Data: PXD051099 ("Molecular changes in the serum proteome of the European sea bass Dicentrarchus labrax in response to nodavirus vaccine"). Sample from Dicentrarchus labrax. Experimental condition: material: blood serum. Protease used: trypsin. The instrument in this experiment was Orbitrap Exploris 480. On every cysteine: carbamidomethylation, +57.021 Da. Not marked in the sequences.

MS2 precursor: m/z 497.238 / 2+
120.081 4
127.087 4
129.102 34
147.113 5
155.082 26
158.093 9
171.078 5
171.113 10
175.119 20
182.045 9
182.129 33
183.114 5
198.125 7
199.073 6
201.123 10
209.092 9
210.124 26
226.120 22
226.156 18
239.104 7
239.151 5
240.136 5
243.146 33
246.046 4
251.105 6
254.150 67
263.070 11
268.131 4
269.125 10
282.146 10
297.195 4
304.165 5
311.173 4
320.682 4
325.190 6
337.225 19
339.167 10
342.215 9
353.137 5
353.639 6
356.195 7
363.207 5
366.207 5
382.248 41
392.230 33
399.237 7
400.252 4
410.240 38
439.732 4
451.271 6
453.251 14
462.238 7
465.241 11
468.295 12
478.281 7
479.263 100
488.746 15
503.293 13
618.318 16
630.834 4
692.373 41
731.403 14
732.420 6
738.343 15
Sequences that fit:
#1 DM[Oxidation]LDAKER (0.90)
Modified residues: oxidation on M2
Molecular formula: C39H68N12O16S
Theoretical neutral mass: 992.4597 Da
Intensity explained: 16%
Bond coverage: 6 of 7
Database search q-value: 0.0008
From protein: Apolipoprotein Eb (A0A8C4DAF8)
Species: Dicentrarchus labrax
Observed mass: 992.461 Da
What each peak is: 243.146: y4-H2O++, 175.119: y1, 618.318: y5, 731.403: y6, 503.293: y4, 263.070: b2, 465.241: parent-CH4SO++, 158.093: y1-NH3, 199.073: b2-CH4SO, 366.207: y6++, 304.165: y2, 439.732: y7++